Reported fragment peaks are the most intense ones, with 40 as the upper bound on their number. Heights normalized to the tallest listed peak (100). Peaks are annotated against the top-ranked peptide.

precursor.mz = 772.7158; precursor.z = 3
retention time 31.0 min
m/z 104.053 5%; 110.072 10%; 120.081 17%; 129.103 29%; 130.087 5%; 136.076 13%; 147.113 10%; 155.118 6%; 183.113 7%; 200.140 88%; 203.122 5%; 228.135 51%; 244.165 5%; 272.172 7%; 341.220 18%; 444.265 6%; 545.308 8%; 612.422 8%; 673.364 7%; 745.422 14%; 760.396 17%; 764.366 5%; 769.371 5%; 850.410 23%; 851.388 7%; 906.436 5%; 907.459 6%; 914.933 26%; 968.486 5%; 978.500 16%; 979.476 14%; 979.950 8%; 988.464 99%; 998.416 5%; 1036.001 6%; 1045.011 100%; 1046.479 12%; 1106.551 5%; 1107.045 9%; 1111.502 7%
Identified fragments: y2 +PR (272.17) | y5 +TAT (545.31) | y6 +Q (673.36) | y7 +S (760.40) | y8 +F (907.46) | y9 +A (978.50) | y15 2+ (850.41) | y16 2+ +E (914.93) | y17 2+ +F (988.46) | y18 2+ +I (1045.01) | b2 +NI (228.14) | b3 +I (341.22) | y17-NH3 2+ (979.95) | y18-H2O 2+ (1036.00) | a2 (200.14) | immonium F (120.08) | immonium Y (136.08)
Candidate: NIIFEYTREGDAFSQTATPR 99%
Mods: none; Molecular formula: C102H154N28O34; Theoretical neutral mass: 2315.1182 Da; Explained intensity: 73%; Bond coverage: 10 of 19; Protein: Uncharacterized protein (MMP1241, Q6LXV5); Position in protein: 54-73; Taxon: Methanococcus maripaludis

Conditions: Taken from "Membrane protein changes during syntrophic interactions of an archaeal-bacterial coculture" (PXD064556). Organisms in this study: Nitratidesulfovibrio vulgaris str. Hildenborough and Methanococcus maripaludis S2. The sample: treatment: monoculture; material: whole cells; medium: CCMA medium, anaerobic, 37 °C; time: stationary phase. Proteins were digested with trypsin. The fragmentation method was HCD, and the measurements were made on Orbitrap Exploris 480.